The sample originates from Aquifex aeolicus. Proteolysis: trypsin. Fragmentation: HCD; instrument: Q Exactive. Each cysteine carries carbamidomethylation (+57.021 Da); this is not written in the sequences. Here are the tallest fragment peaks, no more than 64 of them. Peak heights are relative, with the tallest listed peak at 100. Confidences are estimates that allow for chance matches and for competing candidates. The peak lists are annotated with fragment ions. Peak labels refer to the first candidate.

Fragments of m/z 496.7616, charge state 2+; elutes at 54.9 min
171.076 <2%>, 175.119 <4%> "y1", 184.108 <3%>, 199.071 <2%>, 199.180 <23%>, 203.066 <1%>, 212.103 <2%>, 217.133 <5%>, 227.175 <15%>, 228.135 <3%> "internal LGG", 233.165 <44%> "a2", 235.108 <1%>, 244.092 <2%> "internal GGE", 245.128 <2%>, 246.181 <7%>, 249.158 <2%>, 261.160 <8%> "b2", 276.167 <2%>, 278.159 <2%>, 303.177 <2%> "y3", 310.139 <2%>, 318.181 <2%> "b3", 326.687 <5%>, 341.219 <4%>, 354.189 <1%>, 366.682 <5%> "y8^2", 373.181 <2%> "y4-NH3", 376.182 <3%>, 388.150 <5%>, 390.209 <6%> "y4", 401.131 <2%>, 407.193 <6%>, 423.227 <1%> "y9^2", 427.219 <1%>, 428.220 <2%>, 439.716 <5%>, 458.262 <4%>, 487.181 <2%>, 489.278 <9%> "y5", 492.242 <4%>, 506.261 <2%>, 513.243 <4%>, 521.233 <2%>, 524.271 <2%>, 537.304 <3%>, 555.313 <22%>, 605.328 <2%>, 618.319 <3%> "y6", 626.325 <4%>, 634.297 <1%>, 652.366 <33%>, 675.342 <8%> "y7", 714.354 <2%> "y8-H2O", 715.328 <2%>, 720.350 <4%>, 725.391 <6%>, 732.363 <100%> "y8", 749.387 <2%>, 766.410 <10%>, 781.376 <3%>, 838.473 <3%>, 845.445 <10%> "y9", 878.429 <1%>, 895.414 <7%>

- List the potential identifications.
  #1 FLGGEVSGAR (0.99)
Probable co-eluting peptide: LLNPPPDVK, charge 2, m/z 496.79; its peaks: 227.175 = b2; 246.181 = y2; 341.219 = b3; 458.262 = y4; 555.313 = y5; 652.366 = y6; 766.410 = y7